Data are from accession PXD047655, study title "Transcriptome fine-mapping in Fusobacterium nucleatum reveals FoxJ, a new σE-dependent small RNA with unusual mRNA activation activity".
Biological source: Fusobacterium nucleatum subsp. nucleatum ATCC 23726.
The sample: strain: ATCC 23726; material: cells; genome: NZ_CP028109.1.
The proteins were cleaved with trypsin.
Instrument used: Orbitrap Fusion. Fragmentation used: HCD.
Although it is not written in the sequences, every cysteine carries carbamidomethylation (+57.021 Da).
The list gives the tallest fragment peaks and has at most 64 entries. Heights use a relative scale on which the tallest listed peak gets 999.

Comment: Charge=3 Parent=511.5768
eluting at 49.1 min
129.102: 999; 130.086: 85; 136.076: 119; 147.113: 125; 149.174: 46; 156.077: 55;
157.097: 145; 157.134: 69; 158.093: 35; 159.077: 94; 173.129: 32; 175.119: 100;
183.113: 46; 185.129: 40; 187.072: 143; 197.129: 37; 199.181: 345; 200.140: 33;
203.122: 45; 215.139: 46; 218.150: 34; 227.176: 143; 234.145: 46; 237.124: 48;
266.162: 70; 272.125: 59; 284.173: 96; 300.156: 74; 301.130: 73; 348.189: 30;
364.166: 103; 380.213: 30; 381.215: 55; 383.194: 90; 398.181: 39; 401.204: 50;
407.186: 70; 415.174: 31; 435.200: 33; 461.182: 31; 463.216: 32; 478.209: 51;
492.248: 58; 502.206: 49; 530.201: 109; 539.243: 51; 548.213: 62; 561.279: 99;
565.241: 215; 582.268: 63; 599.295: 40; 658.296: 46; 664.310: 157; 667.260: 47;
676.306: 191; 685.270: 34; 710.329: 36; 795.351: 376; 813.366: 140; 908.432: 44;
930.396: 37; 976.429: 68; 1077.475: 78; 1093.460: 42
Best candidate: GVDALTYHN(deam)NYHK
Probability: 0.95
Could also be: none in contention
Chemical formula: C68H97N19O22
Calculated mass: 1531.7056 Da
Precursor mass error: +2.0 ppm
Share of listed intensity explained: 45%
Bonds covered: 9 of 12
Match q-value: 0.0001
Source protein: Transcriptional regulator, MarR family (HMPREF0397_0330, D5RAU5)
Species: Fusobacterium nucleatum
Neutral mass: 1531.709 Da
Peaks accounted for:
129.102: 999 = a2; 130.086: 85 = y1-NH3; 136.076: 119 = immonium Y; 147.113: 125 = y1; 149.174: 46 = ?; 156.077: 55 = ?;
157.097: 145 = b2; 157.134: 69 = ?; 158.093: 35 = ?; 159.077: 94 = ?; 173.129: 32 = ?; 175.119: 100 = ?;
183.113: 46 = ?; 185.129: 40 = ?; 187.072: 143 = ?; 197.129: 37 = ?; 199.181: 345 = ?; 200.140: 33 = ?;
203.122: 45 = ?; 215.139: 46 = ?; 218.150: 34 = ?; 227.176: 143 = ?; 234.145: 46 = ?; 237.124: 48 = ?;
266.162: 70 = y2-H2O; 272.125: 59 = b3; 284.173: 96 = y2; 300.156: 74 = internal-DAL; 301.130: 73 = ?; 348.189: 30 = ?;
364.166: 103 = ?; 380.213: 30 = ?; 381.215: 55 = ?; 383.194: 90 = ?; 398.181: 39 = ?; 401.204: 50 = internal-DALT;
407.186: 70 = y6²⁺; 415.174: 31 = internal-NYH; 435.200: 33 = ?; 461.182: 31 = ?; 463.216: 32 = ?; 478.209: 51 = b9-NH3²⁺;
492.248: 58 = ?; 502.206: 49 = ?; 530.201: 109 = internal-YHN(deam)N; 539.243: 51 = y8²⁺; 548.213: 62 = ?; 561.279: 99 = y4;
565.241: 215 = ?; 582.268: 63 = ?; 599.295: 40 = ?; 658.296: 46 = ?; 664.310: 157 = ?; 667.260: 47 = ?;
676.306: 191 = y5; 685.270: 34 = ?; 710.329: 36 = ?; 795.351: 376 = ?; 813.366: 140 = y6; 908.432: 44 = ?;
930.396: 37 = ?; 976.429: 68 = y7; 1077.475: 78 = y8; 1093.460: 42 = ?